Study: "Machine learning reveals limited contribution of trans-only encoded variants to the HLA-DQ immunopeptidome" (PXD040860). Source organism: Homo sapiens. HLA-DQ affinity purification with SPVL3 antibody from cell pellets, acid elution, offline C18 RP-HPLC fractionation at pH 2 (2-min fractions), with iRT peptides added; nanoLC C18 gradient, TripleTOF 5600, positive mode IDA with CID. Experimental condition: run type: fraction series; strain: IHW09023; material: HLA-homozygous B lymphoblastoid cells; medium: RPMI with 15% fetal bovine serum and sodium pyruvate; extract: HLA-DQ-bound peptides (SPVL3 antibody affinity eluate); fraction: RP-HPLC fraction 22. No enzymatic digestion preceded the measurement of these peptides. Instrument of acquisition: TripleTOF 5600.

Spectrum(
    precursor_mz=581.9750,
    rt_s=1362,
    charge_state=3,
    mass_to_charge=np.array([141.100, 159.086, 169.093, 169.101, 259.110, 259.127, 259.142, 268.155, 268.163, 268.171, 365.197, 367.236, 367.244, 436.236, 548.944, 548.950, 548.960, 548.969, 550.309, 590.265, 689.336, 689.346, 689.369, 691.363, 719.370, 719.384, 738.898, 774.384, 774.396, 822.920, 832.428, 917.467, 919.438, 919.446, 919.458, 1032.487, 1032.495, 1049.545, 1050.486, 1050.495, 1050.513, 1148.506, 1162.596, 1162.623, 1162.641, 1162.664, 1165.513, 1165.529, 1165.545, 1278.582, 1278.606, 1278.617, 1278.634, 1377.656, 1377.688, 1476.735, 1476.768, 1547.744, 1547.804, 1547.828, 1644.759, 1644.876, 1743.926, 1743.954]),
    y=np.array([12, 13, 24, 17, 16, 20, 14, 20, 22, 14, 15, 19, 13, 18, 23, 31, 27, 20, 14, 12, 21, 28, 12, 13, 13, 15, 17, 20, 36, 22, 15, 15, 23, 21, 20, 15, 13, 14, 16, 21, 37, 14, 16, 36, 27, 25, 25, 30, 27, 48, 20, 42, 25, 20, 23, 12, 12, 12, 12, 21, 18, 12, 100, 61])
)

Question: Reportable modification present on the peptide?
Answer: No reportable modification.

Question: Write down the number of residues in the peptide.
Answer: Peptide length = 16 residues.

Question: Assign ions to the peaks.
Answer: y7 = 832.428 | y8 = 919.446 | y9 = 1050.486 | y10 = 1165.513 | y11 = 1278.606 | y12 = 1377.656 | y12²⁺ = 689.336 | y13 = 1476.735 | y13²⁺ = 738.898 | y14 = 1547.744 | y14²⁺ = 774.396 | y15 = 1644.876 | y15²⁺ = 822.920 | y15³⁺ = 548.944 | b3 = 268.163 | b4 = 367.236 | y9-H2O = 1032.487 | y10-NH3 = 1148.506

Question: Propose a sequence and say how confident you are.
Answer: VPAVVIDMSGLREKDD
Confidence: 99%
Runners-up: none found